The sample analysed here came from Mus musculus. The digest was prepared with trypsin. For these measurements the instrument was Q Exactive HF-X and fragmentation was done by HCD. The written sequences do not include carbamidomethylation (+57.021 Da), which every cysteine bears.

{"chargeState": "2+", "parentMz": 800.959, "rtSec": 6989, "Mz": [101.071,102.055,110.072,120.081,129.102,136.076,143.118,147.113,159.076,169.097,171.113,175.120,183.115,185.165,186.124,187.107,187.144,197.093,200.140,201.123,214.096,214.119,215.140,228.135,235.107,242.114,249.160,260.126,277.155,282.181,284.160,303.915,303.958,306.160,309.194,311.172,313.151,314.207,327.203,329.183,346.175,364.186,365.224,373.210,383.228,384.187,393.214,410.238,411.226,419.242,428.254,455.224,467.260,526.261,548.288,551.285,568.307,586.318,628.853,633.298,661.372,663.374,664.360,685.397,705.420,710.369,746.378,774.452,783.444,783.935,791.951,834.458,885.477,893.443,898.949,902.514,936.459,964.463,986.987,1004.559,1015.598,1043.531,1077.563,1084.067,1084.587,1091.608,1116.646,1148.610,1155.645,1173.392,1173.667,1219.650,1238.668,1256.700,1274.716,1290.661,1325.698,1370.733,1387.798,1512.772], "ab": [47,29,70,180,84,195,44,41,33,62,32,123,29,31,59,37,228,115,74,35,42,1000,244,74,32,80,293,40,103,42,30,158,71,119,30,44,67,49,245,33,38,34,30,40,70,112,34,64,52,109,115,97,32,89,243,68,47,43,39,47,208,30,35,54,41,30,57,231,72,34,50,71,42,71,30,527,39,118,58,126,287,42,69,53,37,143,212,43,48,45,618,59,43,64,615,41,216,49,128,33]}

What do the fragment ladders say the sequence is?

Precursor at m/z 800.959 and 2+, hence neutral mass 1599.903 Da.

Starting from water plus a proton (19.018), the y series reads from the C-terminus:
y1 175.120: +156.102 = R
y2 306.160: +131.040 = M
y3 419.242: +113.082 = L/I
y4 548.288: +129.046 = E
y5 661.372: +113.084 = L/I
y6 774.452: +113.080 = L/I
y7 902.514: +128.062 = Q
y8 1015.598: +113.084 = L/I
y9 1116.646: +101.048 = T
y10 1173.667: +57.021 = G
y11 1274.716: +101.049 = T
y12 1387.798: +113.082 = L/I
Whole peptide (MH+) minus the last y ion: 213.11 = a gap that may be G + R, or N + V (this step gives no order)

b series read N-terminus first; origin at a proton (1.007):
b2 214.119: +213.112 = a gap that may be G + R, or N + V (this step gives no order)
b3 327.203: +113.084 = L/I
b4 428.254: +101.051 = T
b6 586.318: +158.064 = a gap that may be A + S, or G + T (this step gives no order)

That gives {213.112}LTGTLQLLELMR; these steps do not settle the rest. I and L are not distinguished.

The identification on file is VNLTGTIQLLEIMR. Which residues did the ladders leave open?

The gap of 213.112 is VN, calculated 213.111.
Calculated mass 1599.902 Da; observed 1599.903 Da.

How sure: 99%
Ions assigned:
101.07: immonium Q
102.06: immonium E
159.08: internal TG
175.12: y1+
186.12: a2+
187.14: internal LT-CO
197.09: b2-NH3+
200.14: internal NL-CO
214.12: b2+
215.14: internal LT
228.14: internal NL
242.11: internal TGT-H2O
260.13: internal TGT
306.16: y2+
309.19: b3-H2O+
311.17: internal NLT-H2O
327.20: b3+
329.18: internal NLT
373.21: internal LTGT
410.24: b4-H2O+
411.23: b4-NH3+
419.24: y3+
428.25: b4+
467.26: b5-H2O+
548.29: y4+
568.31: b6-H2O+
586.32: b6+
628.85: y11-H2O++
661.37: y5+
685.40: y12-H2O++
774.45: y6+
791.95: parent-H2O++
902.51: y7+
1015.60: y8+
1116.65: y9+
1173.67: y10+
1256.70: y11-H2O+
1274.72: y11+
1387.80: y12+